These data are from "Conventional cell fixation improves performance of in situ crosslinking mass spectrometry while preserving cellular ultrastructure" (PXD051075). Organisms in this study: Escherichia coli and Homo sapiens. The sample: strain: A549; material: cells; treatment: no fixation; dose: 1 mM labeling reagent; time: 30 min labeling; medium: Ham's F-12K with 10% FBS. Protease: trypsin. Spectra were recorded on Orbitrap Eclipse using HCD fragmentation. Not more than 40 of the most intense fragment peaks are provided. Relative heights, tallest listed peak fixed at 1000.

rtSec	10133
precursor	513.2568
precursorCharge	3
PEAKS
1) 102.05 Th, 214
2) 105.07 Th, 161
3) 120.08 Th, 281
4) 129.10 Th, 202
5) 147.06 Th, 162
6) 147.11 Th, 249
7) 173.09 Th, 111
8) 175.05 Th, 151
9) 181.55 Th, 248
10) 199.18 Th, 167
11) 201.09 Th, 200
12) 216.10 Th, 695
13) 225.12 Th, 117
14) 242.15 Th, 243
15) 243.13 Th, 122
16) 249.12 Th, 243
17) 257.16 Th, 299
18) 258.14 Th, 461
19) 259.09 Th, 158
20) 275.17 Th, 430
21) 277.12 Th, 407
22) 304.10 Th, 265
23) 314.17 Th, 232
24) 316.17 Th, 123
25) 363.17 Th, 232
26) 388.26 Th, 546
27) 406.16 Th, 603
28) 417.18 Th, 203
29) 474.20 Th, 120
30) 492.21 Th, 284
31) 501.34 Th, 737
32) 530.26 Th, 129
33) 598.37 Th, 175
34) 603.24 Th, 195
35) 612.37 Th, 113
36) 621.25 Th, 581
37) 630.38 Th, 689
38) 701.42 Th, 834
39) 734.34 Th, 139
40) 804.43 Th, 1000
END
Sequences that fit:
1. SQFEELCAELLQK - 99%
PTMs: none
Elemental formula: C67H108N16O23S
Share of listed intensity explained: 92%
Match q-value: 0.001
Protein's organism: Homo sapiens
Assignments: 102.05 = imm E, 120.08 = imm F, 129.10 = y1-18, 147.06 = internal CA-28, 147.11 = y1, 173.09 = internal AE-28, 175.05 = internal CA, 201.09 = internal AE, 216.10 = b2, 225.12 = internal EL-18, 242.15 = internal LQ, 243.13 = internal EL, 249.12 = internal FE-28, 257.16 = y2-18, 258.14 = y2-17, 259.09 = internal EE, 275.17 = y2, 277.12 = internal FE, 304.10 = internal CAE, 314.17 = internal AEL, 363.17 = b3, 388.26 = y3, 406.16 = internal FEE, 417.18 = internal ELCA, 474.20 = b4-18, 492.21 = b4, 501.34 = y4, 603.24 = b5-18, 612.37 = y5-18, 621.25 = b5, 630.38 = y5, 701.42 = y6, 734.34 = b6, 804.43 = y7